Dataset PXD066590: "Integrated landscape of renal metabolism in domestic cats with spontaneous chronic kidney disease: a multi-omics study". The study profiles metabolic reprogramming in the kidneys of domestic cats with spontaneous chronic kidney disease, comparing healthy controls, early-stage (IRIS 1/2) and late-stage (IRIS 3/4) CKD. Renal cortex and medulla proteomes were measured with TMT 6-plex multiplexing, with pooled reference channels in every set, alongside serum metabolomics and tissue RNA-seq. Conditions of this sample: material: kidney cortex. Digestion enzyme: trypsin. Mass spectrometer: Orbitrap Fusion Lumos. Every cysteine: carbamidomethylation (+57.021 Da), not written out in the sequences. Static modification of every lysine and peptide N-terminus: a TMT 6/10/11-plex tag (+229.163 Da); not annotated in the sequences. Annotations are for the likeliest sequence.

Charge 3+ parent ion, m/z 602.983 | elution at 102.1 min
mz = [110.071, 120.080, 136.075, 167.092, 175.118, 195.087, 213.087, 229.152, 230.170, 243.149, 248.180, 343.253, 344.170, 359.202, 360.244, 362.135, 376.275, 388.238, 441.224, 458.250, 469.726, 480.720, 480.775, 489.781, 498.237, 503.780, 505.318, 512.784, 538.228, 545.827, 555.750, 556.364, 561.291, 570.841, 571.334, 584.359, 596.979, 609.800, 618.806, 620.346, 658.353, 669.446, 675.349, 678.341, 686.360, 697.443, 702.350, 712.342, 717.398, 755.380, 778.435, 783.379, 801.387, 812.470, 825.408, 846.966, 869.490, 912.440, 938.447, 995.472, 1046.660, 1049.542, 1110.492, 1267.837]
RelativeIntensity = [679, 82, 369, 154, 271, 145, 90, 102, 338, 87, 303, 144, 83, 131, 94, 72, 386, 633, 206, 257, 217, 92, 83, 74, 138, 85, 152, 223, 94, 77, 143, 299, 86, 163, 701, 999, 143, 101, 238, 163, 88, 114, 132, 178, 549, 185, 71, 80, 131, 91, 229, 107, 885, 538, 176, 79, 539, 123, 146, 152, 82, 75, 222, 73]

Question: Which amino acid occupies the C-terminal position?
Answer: R, that is, arginine.

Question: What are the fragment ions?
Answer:
175.118	y1
458.250	y3
571.334	y4
686.360	y5
801.387	y6
938.447	y7
469.726	y7²⁺
995.472	y8
498.237	y8²⁺
1110.492	y9
555.750	y9²⁺
388.238	b2
584.359	b4
697.443	b5
812.470	b6
869.490	b7
503.780	b8²⁺
561.291	b9²⁺
618.806	b10²⁺
675.349	b11²⁺
344.170	y2-NH3
441.224	y3-NH3
783.379	y6-H2O
609.800	b10-H2O²⁺
360.244	a2
556.364	a4
669.446	a5
596.979	p-H2O³⁺
167.092	int(GH-CO)
195.087	int(GH)
110.071	H immonium
230.170	tag ion

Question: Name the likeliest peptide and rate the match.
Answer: GTPVIDGHN[+0.9840]DLPWR
Estimated confidence: almost certain, 99%

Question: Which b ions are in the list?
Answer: b2, b4, b5, b6, b7, b8, b9, b10 and b11.

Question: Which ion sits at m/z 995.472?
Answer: m/z 995.472 is identified as y8, representing the last 8 residues (GHNDLPWR), charge 1+.

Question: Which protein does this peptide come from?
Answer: Dipeptidase (DPEP1, A0ABI7VQ74), residues 84 to 97; it is shared, with other genes numbering 1.